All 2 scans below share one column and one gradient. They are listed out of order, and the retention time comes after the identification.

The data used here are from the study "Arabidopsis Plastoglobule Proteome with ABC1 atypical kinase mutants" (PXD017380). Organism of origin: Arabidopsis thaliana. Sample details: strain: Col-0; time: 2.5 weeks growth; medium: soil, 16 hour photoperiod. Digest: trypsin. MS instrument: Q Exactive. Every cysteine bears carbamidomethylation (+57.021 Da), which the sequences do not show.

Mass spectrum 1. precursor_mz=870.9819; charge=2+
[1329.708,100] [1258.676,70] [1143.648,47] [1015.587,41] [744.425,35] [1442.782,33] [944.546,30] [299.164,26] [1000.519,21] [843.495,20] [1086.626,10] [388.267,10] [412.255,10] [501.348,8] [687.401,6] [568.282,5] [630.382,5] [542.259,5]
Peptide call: GQILADGAATVGGELALGK
Est. probability: 99%
Labelled peaks: 412.255 = b4, 501.348 = y5, 630.382 = y6, 687.401 = y7, 744.425 = y8, 843.495 = y9, 944.546 = y10, 1015.587 = y11, 1086.626 = y12, 1143.648 = y13, 1258.676 = y14, 1329.708 = y15, 1442.782 = y16
RT (min): 38.5

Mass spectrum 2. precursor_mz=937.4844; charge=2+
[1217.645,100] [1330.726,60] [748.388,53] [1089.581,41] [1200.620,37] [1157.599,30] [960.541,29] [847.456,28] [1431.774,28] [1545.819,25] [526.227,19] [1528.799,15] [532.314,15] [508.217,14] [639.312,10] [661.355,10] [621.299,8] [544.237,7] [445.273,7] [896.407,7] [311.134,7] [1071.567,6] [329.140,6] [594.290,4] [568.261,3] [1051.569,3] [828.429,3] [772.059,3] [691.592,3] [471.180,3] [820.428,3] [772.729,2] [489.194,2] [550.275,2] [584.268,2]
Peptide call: EAQNTIQELVSESGQLK
Est. probability: 99%
Labelled peaks: 311.134 = b3-H2O, 526.227 = b5-H2O, 532.314 = y5, 544.237 = b5, 639.312 = b6-H2O, 661.355 = y6, 748.388 = y7, 847.456 = y8, 896.407 = b8-H2O, 960.541 = y9, 1071.567 = y10-H2O, 1089.581 = y10, 1200.620 = y11-NH3, 1217.645 = y11, 1330.726 = y12, 1431.774 = y13, 1528.799 = y14-NH3, 1545.819 = y14
RT (min): 39.9